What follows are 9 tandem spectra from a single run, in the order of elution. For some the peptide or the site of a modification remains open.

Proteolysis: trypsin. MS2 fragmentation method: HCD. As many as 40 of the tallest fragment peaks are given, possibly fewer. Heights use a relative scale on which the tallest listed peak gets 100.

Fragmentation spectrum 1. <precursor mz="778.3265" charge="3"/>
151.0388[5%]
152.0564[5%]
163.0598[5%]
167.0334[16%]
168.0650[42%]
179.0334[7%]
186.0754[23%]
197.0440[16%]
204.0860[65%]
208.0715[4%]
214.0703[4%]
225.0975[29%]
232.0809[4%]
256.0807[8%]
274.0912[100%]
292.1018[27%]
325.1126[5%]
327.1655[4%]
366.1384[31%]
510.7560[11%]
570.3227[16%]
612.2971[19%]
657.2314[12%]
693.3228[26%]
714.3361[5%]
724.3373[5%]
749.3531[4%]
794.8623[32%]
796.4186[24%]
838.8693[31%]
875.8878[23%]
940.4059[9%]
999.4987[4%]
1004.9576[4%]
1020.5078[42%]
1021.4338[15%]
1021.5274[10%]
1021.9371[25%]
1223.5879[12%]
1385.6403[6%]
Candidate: no confident match

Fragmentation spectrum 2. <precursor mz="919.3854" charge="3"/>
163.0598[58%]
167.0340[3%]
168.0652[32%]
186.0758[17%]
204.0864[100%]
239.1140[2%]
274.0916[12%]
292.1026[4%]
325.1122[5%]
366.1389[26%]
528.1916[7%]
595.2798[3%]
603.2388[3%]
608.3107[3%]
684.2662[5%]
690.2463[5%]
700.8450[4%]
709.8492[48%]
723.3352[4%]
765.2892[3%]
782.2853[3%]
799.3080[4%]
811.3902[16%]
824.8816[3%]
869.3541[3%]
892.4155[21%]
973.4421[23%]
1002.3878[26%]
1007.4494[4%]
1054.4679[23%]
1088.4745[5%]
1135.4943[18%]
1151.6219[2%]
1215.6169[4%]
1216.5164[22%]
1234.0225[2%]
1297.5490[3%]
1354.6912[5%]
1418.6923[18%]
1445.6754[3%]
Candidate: unassigned

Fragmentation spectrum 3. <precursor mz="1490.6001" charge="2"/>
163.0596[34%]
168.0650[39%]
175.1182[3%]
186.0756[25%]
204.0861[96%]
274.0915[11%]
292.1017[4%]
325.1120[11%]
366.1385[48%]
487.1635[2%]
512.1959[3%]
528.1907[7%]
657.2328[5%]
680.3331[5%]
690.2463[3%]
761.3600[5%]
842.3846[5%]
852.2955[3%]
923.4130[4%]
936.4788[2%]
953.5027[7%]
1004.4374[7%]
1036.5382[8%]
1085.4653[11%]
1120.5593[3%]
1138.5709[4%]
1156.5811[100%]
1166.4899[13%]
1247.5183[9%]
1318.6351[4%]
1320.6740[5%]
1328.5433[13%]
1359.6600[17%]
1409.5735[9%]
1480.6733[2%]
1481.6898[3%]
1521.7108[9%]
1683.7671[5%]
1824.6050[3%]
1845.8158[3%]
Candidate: none found

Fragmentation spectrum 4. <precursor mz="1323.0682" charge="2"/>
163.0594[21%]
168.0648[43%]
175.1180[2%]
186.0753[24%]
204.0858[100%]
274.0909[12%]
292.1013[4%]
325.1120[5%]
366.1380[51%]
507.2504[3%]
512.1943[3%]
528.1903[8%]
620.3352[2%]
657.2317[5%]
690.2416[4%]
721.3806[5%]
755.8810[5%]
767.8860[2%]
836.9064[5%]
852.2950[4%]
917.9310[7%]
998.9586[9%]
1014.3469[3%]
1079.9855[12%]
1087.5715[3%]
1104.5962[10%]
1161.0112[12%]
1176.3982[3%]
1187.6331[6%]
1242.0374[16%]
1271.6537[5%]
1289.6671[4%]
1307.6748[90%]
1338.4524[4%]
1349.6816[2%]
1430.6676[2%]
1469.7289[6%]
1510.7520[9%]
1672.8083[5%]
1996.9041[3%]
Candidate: GLNVTLSSTGR, glycosylated (about 1541 Da of glycan, composition uncertain), probability 90%
Annotation:
175.1180 y1+
507.2504 y5+
620.3352 y6+
721.3806 y7+
168.0648 oxonium HexNAc-2H2O
186.0753 oxonium HexNAc-H2O
204.0858 oxonium HexNAc
366.1380 oxonium HexHexNAc
528.1903 oxonium Hex2HexNAc
755.8810 Y2++
836.9064 Y3++
917.9310 Y4++
998.9586 Y5++
1104.5962 Y0+
1307.6748 Y1+
1510.7520 Y2+
1672.8083 Y3+
1996.9041 Y5+

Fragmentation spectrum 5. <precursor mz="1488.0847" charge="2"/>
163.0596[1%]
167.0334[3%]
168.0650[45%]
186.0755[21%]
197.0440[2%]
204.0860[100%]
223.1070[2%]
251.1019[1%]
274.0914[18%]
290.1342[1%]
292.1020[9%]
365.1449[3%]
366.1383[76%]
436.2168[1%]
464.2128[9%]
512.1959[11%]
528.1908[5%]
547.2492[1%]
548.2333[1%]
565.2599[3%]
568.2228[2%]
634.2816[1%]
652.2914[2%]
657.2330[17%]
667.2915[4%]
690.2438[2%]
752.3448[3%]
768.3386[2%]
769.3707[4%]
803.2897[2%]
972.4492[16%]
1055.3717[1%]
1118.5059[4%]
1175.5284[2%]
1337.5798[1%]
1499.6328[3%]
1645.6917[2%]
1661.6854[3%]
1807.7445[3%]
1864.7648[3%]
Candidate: unassigned

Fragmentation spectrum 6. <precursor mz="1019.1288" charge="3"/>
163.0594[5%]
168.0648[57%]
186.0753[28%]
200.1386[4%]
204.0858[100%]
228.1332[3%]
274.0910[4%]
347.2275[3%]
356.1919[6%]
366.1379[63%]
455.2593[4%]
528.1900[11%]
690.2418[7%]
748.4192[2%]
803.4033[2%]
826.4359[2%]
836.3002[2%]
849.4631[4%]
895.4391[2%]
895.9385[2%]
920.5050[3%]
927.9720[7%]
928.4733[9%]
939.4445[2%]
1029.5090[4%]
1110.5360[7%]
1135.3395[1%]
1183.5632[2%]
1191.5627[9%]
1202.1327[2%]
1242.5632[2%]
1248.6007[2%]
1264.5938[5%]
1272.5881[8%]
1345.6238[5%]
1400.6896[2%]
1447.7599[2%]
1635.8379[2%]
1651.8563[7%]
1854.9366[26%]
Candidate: NLQVYNATSNSLTVK with an N-glycan of about 1404 Da, composition not settled, probability 90%
Annotation:
347.2275 y3+
748.4192 y7+
849.4631 y8+
920.5050 y9+
228.1332 b2+
356.1919 b3+
455.2593 b4+
803.4033 b7+
200.1386 a2+
168.0648 oxonium HexNAc-2H2O
186.0753 oxonium HexNAc-H2O
204.0858 oxonium HexNAc
366.1379 oxonium HexHexNAc
528.1900 oxonium Hex2HexNAc
826.4359 Y0++
927.9720 Y1++
1029.5090 Y2++
1110.5360 Y3++
1191.5627 Y4++
1272.5881 Y5++
1651.8563 Y0+
1854.9366 Y1+
928.4733 Y1++ M+1

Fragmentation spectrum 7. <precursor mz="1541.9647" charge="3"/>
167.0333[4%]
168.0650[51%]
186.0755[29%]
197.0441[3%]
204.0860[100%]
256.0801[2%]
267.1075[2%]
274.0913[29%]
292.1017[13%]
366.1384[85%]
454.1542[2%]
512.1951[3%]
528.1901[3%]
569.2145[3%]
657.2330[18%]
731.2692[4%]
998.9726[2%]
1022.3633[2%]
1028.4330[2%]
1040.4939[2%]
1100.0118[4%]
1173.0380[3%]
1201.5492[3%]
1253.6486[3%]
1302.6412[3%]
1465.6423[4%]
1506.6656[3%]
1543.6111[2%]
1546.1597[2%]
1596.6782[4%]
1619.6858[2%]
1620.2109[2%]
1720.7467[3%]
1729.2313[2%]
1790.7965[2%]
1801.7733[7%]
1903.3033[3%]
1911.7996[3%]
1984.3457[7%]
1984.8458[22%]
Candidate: none found

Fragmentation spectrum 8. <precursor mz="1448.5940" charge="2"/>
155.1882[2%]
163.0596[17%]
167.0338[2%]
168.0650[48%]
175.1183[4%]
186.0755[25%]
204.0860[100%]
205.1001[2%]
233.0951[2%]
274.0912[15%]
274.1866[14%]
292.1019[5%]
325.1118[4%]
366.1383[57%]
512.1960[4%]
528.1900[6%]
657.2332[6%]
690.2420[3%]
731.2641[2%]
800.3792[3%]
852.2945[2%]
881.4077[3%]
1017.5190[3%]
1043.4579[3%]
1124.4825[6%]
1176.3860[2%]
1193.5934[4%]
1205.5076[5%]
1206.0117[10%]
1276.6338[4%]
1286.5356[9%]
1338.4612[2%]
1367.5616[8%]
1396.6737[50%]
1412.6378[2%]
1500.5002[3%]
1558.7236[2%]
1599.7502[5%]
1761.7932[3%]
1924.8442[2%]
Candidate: TMFPNLTDVR carrying about 1703 Da of N-glycan of unsettled composition, probability 90%
Annotation:
175.1183 y1+
274.1866 y2+
233.0951 b2+
205.1001 a2+
168.0650 oxonium HexNAc-2H2O
186.0755 oxonium HexNAc-H2O
204.0860 oxonium HexNAc
366.1383 oxonium HexHexNAc
528.1900 oxonium Hex2HexNAc
800.3792 Y2++
881.4077 Y3++
1043.4579 Y5++
1193.5934 Y0+
1396.6737 Y1+
1599.7502 Y2+
1761.7932 Y3+

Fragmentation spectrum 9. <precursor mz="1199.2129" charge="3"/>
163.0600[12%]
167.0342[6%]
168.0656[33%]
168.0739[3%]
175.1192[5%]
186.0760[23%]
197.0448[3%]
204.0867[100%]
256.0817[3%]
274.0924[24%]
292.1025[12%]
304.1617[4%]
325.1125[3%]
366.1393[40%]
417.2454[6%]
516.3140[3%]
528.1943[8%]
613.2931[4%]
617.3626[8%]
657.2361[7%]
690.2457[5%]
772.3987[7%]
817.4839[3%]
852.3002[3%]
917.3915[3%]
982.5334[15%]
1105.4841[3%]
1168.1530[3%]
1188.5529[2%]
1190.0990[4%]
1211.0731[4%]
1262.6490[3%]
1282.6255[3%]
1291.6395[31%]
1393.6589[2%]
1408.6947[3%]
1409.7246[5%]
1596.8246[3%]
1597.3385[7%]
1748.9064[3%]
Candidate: DLNGNVFQDAVFNQTVTVIER with an N-glycan of about 1216 Da, composition not settled, probability 90%
Annotation:
175.1192 y1+
304.1617 y2+
417.2454 y3+
516.3140 y4+
617.3626 y5+
817.4839 y7+
613.2931 b6+
1748.9064 y15-H2O+
168.0656 oxonium HexNAc-2H2O
186.0760 oxonium HexNAc-H2O
204.0867 oxonium HexNAc
366.1393 oxonium HexHexNAc
528.1943 oxonium Hex2HexNAc
1190.0990 Y0++
1291.6395 Y1++